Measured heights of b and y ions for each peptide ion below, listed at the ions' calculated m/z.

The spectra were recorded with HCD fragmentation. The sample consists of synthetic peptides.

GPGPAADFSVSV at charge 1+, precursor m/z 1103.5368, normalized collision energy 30
mz: 451.23, int: 100.0 <b_6>
mz: 566.26, int: 85.0 <b_7>
mz: 380.19, int: 71.0 <b_5>
mz: 713.33, int: 71.0 <b_8>
mz: 899.43, int: 42.0 <b_10>
mz: 800.36, int: 37.0 <b_9>
mz: 892.44, int: 36.0 <y_9>
mz: 309.16, int: 32.0 <b_4>
mz: 986.46, int: 28.0 <b_11>
mz: 155.08, int: 21.0 <b_2>
mz: 949.46, int: 19.0 <y_10>

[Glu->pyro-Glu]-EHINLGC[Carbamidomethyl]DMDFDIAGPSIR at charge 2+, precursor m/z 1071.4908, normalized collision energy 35
mz: 249.10, int: 100.0 <b_2>
mz: 476.23, int: 61.0 <b_4>
mz: 713.43, int: 38.0 <y_7>
mz: 1553.67, int: 36.0 <y_14>
mz: 362.18, int: 32.0 <b_3>
mz: 975.53, int: 22.0 <y_9>
mz: 600.35, int: 21.0 <y_6>
mz: 529.31, int: 20.0 <y_5>
mz: 1221.59, int: 18.0 <y_11>
mz: 175.12, int: 16.0 <y_1>
mz: 589.31, int: 14.0 <b_5>
mz: 1336.62, int: 11.0 <y_12>
mz: 472.29, int: 9.0 <y_4>
mz: 1666.76, int: 9.0 <y_15>
mz: 1780.80, int: 8.0 <y_16>
mz: 828.46, int: 7.0 <y_8>
mz: 1090.55, int: 7.0 <y_10>
mz: 1496.65, int: 7.0 <y_13>
mz: 646.33, int: 6.0 <b_6>
mz: 921.39, int: 5.0 <b_8>
mz: 288.20, int: 3.0 <y_2>

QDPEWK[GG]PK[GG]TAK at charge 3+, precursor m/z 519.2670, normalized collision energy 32
mz: 658.39, int: 100.0 <y_5>
mz: 656.85, int: 24.0 <y_9^2>
mz: 329.70, int: 23.0 <y_5^2>
mz: 244.09, int: 11.0 <b_2>
mz: 450.77, int: 11.0 <y_6^2>
mz: 319.20, int: 8.0 <y_3>
mz: 147.11, int: 7.0 <y_1>
mz: 543.81, int: 7.0 <y_7^2>
mz: 561.34, int: 7.0 <y_4>
mz: 900.53, int: 7.0 <y_6>
mz: 656.27, int: 5.0 <b_5>
mz: 1086.61, int: 5.0 <y_7>
mz: 218.15, int: 3.0 <y_2>
mz: 470.19, int: 2.0 <b_4>
mz: 1215.65, int: 1.0 <y_8>

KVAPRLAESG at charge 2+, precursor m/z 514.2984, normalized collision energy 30
mz: 800.43, int: 100.0 <y_8>
mz: 899.49, int: 60.0 <y_9>
mz: 729.39, int: 39.0 <y_7>
mz: 163.07, int: 11.0 <y_2>
mz: 228.17, int: 10.0 <b_2>
mz: 433.27, int: 10.0 <b_8^2>
mz: 865.53, int: 9.0 <b_8>
mz: 476.78, int: 8.0 <b_9^2>
mz: 299.21, int: 7.0 <b_3>
mz: 736.48, int: 2.0 <b_7>
mz: 292.11, int: 1.0 <y_3>
mz: 368.75, int: 1.0 <b_7^2>
mz: 632.34, int: 1.0 <y_6>

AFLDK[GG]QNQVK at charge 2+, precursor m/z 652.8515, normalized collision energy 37
mz: 219.11, int: 100.0 <b_2>
mz: 973.51, int: 92.0 <y_7>
mz: 147.11, int: 66.0 <y_1>
mz: 488.28, int: 55.0 <y_4>
mz: 858.48, int: 46.0 <y_6>
mz: 616.34, int: 43.0 <y_5>
mz: 1086.59, int: 40.0 <y_8>
mz: 246.18, int: 22.0 <y_2>
mz: 487.26, int: 10.0 <y_7^2>

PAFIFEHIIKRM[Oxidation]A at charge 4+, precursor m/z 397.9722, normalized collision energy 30
mz: 580.82, int: 100.0 <y_9^2>
mz: 316.17, int: 93.0 <b_3>
mz: 637.36, int: 66.0 <y_10^2>
mz: 442.76, int: 65.0 <y_7^2>
mz: 169.10, int: 60.0 <b_2>
mz: 634.37, int: 52.0 <y_5>
mz: 429.25, int: 37.0 <b_4>
mz: 507.28, int: 37.0 <y_8^2>
mz: 521.29, int: 34.0 <y_4>
mz: 747.45, int: 29.0 <y_6>
mz: 374.23, int: 15.0 <y_6^2>
mz: 393.19, int: 15.0 <y_3>
mz: 710.89, int: 15.0 <y_11^2>
mz: 295.51, int: 14.0 <y_7^3>
mz: 884.51, int: 10.0 <y_7>
mz: 317.69, int: 7.0 <y_5^2>
mz: 421.71, int: 7.0 <b_7^2>
mz: 576.32, int: 6.0 <b_5>
mz: 705.36, int: 4.0 <b_6>
mz: 387.55, int: 3.0 <y_9^3>
mz: 425.24, int: 3.0 <y_10^3>
mz: 497.94, int: 3.0 <y_12^3>

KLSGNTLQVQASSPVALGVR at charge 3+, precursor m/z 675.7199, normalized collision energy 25
mz: 711.45, int: 100.0 <y_7>
mz: 885.52, int: 57.0 <y_9>
mz: 842.47, int: 48.0 <b_8>
mz: 956.55, int: 44.0 <y_10>
mz: 356.23, int: 31.0 <y_7^2>
mz: 570.82, int: 30.0 <b_11^2>
mz: 798.48, int: 30.0 <y_8>
mz: 941.54, int: 26.0 <b_9>
mz: 421.74, int: 20.0 <b_8^2>
mz: 1084.61, int: 17.0 <y_11>
mz: 515.33, int: 15.0 <y_5>
mz: 535.30, int: 15.0 <b_10^2>
mz: 714.41, int: 15.0 <b_7>
mz: 471.27, int: 14.0 <b_9^2>
mz: 331.21, int: 12.0 <y_3>
mz: 1069.60, int: 10.0 <b_10>
mz: 399.75, int: 9.0 <y_8^2>
mz: 601.33, int: 7.0 <b_6>
mz: 1314.70, int: 7.0 <b_13>
mz: 1140.64, int: 6.0 <b_11>
mz: 444.29, int: 5.0 <y_4>
mz: 542.81, int: 5.0 <y_11^2>
mz: 592.34, int: 5.0 <y_12^2>
mz: 614.40, int: 5.0 <y_6>
mz: 1183.68, int: 5.0 <y_12>
mz: 357.71, int: 4.0 <b_7^2>
mz: 614.34, int: 4.0 <b_12^2>
mz: 175.12, int: 3.0 <y_1>
mz: 1227.67, int: 3.0 <b_12>
mz: 242.19, int: 2.0 <b_2>
mz: 329.22, int: 2.0 <b_3>
mz: 657.85, int: 2.0 <b_13^2>
mz: 706.38, int: 2.0 <b_14^2>
mz: 791.43, int: 2.0 <b_16^2>
mz: 500.28, int: 1.0 <b_5>
mz: 656.37, int: 1.0 <y_13^2>
mz: 847.98, int: 1.0 <b_17^2>

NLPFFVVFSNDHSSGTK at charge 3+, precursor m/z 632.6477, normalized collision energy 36
mz: 1079.48, int: 100.0 <y_10>
mz: 1178.54, int: 82.4 <y_11>
mz: 616.30, int: 72.6 <y_6>
mz: 932.41, int: 64.7 <y_9>
mz: 147.11, int: 41.2 <y_1>
mz: 228.13, int: 41.2 <b_2>
mz: 479.25, int: 41.2 <y_5>
mz: 540.24, int: 33.3 <y_10^2>
mz: 325.19, int: 21.6 <b_3>
mz: 589.78, int: 21.6 <y_11^2>
mz: 845.37, int: 21.6 <y_8>
mz: 731.33, int: 19.6 <y_7>
mz: 1424.68, int: 19.6 <y_13>
mz: 466.71, int: 13.7 <y_9^2>
mz: 712.84, int: 9.8 <y_13^2>

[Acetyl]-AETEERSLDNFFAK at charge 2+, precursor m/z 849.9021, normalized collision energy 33
mz: 1073.47, int: 100.0 <b_9>
mz: 218.15, int: 94.0 <y_2>
mz: 1187.52, int: 93.0 <b_10>
mz: 1334.59, int: 69.0 <b_11>
mz: 147.11, int: 68.0 <y_1>
mz: 365.22, int: 54.0 <y_3>
mz: 626.33, int: 31.0 <y_5>
mz: 1481.65, int: 31.0 <b_12>
mz: 667.80, int: 28.0 <b_11^2>
mz: 243.10, int: 19.0 <b_2>
mz: 1552.69, int: 19.0 <b_13>
mz: 958.45, int: 18.0 <b_8>
mz: 512.29, int: 14.0 <y_4>
mz: 728.86, int: 14.0 <y_12^2>
mz: 613.81, int: 13.0 <y_10^2>
mz: 758.33, int: 13.0 <b_6>
mz: 344.15, int: 11.0 <b_3>
mz: 549.29, int: 10.0 <y_9^2>
mz: 845.36, int: 10.0 <b_7>
mz: 741.36, int: 6.0 <y_6>
mz: 941.47, int: 5.0 <y_8>
mz: 473.19, int: 4.0 <b_4>
mz: 594.26, int: 4.0 <b_10^2>
mz: 793.38, int: 4.0 <y_13^2>
mz: 854.44, int: 4.0 <y_7>
mz: 602.23, int: 3.0 <b_5>
mz: 1226.62, int: 3.0 <y_10>
mz: 479.73, int: 2.0 <b_8^2>
mz: 678.33, int: 2.0 <y_11^2>
mz: 1097.57, int: 2.0 <y_9>
mz: 1355.66, int: 2.0 <y_11>
mz: 1456.71, int: 2.0 <y_12>
mz: 423.19, int: 1.0 <b_7^2>
mz: 537.24, int: 1.0 <b_9^2>

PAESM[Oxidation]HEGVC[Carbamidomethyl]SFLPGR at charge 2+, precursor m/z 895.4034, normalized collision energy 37
mz: 992.50, int: 100.0 <y_9>
mz: 329.19, int: 82.0 <y_3>
mz: 1121.54, int: 66.0 <y_10>
mz: 1258.60, int: 42.0 <y_11>
mz: 836.41, int: 38.0 <y_7>
mz: 169.10, int: 30.0 <b_2>
mz: 175.12, int: 28.0 <y_1>
mz: 298.14, int: 28.0 <b_3>
mz: 676.38, int: 17.0 <y_6>
mz: 442.28, int: 14.0 <y_4>
mz: 629.80, int: 13.0 <y_11^2>
mz: 935.48, int: 12.0 <y_8>
mz: 589.35, int: 11.0 <y_5>
mz: 232.14, int: 6.0 <y_2>
mz: 385.17, int: 4.0 <b_4>
mz: 532.21, int: 3.0 <b_5>
mz: 669.27, int: 2.0 <b_6>

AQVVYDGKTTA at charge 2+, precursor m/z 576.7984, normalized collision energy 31
mz: 200.10, int: 100.0 <b_2>
mz: 299.17, int: 48.0 <b_3>
mz: 755.36, int: 31.0 <y_7>
mz: 854.43, int: 24.0 <y_8>
mz: 953.49, int: 18.0 <y_9>
mz: 592.29, int: 12.0 <y_6>
mz: 477.27, int: 11.0 <y_5>
mz: 398.24, int: 7.0 <b_4>
mz: 191.10, int: 3.0 <y_2>
mz: 420.25, int: 3.0 <y_4>
mz: 532.27, int: 3.0 <b_10^2>
mz: 962.49, int: 2.0 <b_9>